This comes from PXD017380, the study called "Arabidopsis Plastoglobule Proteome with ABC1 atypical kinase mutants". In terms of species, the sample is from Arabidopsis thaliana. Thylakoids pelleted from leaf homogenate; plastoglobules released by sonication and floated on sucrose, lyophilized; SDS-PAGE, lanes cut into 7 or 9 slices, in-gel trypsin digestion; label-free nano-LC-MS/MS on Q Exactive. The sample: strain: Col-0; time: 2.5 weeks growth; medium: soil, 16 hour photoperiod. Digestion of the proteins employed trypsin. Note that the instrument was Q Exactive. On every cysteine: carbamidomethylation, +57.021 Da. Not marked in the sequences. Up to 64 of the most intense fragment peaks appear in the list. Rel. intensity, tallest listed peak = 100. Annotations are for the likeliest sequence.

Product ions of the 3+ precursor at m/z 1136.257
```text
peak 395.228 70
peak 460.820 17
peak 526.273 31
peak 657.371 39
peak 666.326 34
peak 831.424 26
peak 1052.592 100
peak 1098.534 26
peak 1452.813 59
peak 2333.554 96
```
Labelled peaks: 1052.592: y9 | 395.228: b4 | 1452.813: y13 | 657.371: y5 | 666.326: b7-H2O | 526.273: b5
Proposed sequence: [-17.0265]-QLAVMSAFLGPDQAATEQLLATDPQVAPWVQK
Match confidence: tentative, 60%
Also possible: none close